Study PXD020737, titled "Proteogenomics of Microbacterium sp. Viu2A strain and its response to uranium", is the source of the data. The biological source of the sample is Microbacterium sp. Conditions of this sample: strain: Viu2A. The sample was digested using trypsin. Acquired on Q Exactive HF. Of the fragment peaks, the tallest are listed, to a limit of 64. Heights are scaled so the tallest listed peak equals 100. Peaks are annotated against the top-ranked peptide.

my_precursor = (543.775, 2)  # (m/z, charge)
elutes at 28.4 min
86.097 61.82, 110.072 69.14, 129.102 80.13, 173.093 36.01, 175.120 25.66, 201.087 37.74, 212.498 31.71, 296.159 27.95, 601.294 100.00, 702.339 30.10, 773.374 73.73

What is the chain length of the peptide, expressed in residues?
Length: 10 residues.

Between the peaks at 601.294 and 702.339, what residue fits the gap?
Between the peaks lies a gap of 101.045, matching threonine (T), for which the residue mass is 101.048.

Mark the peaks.
m/z 175.120: y1
m/z 601.294: y5
m/z 702.339: y6
m/z 773.374: y7
m/z 201.087: b2
m/z 296.159: b3-H2O
m/z 173.093: a2
m/z 86.097: imm. L/I

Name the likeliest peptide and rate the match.
EAIATPEEAR
Estimated confidence: 0.99
Competing matches: none

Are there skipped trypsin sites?
There are none.

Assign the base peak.
m/z 601.294 represents y5, namely the last 5 residues (PEEAR), charge 1+.

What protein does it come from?
Helix-turn-helix domain-containing protein (NMQ05_12465, A0ACD4B2Q4, Microbacterium maritypicum), residues 129 to 138.